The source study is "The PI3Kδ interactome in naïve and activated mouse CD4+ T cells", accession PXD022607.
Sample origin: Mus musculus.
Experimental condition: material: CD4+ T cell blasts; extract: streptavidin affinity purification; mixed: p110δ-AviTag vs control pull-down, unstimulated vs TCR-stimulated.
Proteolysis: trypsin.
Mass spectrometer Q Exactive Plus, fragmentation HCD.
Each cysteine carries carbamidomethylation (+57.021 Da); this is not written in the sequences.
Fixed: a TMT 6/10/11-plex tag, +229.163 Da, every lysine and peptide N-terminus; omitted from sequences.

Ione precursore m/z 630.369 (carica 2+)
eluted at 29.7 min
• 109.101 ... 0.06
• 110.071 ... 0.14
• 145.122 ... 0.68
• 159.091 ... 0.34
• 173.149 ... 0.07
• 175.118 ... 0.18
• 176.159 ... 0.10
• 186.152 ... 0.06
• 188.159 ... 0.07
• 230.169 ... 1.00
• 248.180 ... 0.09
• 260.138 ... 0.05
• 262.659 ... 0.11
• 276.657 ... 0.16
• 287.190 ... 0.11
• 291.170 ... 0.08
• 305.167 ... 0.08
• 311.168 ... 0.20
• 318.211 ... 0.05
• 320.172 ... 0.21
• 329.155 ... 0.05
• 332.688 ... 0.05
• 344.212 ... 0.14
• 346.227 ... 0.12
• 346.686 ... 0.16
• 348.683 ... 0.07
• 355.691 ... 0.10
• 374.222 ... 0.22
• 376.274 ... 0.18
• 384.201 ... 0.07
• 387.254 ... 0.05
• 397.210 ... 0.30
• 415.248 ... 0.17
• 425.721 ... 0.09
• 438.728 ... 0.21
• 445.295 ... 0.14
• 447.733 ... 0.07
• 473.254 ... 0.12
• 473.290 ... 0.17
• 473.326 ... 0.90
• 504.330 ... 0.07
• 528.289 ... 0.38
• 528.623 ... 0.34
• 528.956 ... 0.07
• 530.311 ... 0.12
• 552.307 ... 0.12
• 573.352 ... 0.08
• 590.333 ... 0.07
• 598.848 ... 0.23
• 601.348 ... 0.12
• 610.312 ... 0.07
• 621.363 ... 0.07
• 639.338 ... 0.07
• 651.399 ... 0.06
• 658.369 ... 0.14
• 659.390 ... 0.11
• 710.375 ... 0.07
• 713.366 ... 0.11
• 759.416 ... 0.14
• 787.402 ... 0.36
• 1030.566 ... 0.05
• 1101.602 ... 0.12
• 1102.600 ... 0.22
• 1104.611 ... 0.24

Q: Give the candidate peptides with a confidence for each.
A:
* NQSVEPK (fairly high)

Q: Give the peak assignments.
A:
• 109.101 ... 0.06 n/a
• 110.071 ... 0.14 n/a
• 145.122 ... 0.68 n/a
• 159.091 ... 0.34 n/a
• 173.149 ... 0.07 n/a
• 175.118 ... 0.18 n/a
• 176.159 ... 0.10 n/a
• 186.152 ... 0.06 n/a
• 188.159 ... 0.07 n/a
• 230.169 ... 1.00 intact tag
• 248.180 ... 0.09 n/a
• 260.138 ... 0.05 n/a
• 262.659 ... 0.11 n/a
• 276.657 ... 0.16 n/a
• 287.190 ... 0.11 n/a
• 291.170 ... 0.08 n/a
• 305.167 ... 0.08 n/a
• 311.168 ... 0.20 n/a
• 318.211 ... 0.05 n/a
• 320.172 ... 0.21 n/a
• 329.155 ... 0.05 n/a
• 332.688 ... 0.05 n/a
• 344.212 ... 0.14 b1
• 346.227 ... 0.12 n/a
• 346.686 ... 0.16 n/a
• 348.683 ... 0.07 n/a
• 355.691 ... 0.10 n/a
• 374.222 ... 0.22 n/a
• 376.274 ... 0.18 y1
• 384.201 ... 0.07 n/a
• 387.254 ... 0.05 n/a
• 397.210 ... 0.30 n/a
• 415.248 ... 0.17 n/a
• 425.721 ... 0.09 n/a
• 438.728 ... 0.21 n/a
• 445.295 ... 0.14 n/a
• 447.733 ... 0.07 n/a
• 473.254 ... 0.12 n/a
• 473.290 ... 0.17 n/a
• 473.326 ... 0.90 y2
• 504.330 ... 0.07 n/a
• 528.289 ... 0.38 n/a
• 528.623 ... 0.34 n/a
• 528.956 ... 0.07 n/a
• 530.311 ... 0.12 n/a
• 552.307 ... 0.12 n/a
• 573.352 ... 0.08 n/a
• 590.333 ... 0.07 n/a
• 598.848 ... 0.23 n/a
• 601.348 ... 0.12 n/a
• 610.312 ... 0.07 n/a
• 621.363 ... 0.07 p-H2O 2+
• 639.338 ... 0.07 n/a
• 651.399 ... 0.06 n/a
• 658.369 ... 0.14 b4
• 659.390 ... 0.11 n/a
• 710.375 ... 0.07 n/a
• 713.366 ... 0.11 n/a
• 759.416 ... 0.14 n/a
• 787.402 ... 0.36 n/a
• 1030.566 ... 0.05 n/a
• 1101.602 ... 0.12 n/a
• 1102.600 ... 0.22 n/a
• 1104.611 ... 0.24 n/a

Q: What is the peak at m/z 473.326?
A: That's y2 at m/z 473.326, in other words the last 2 residues (PK), charge 1+.

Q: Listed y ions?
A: y1 and y2.

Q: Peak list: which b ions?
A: b1 and b4.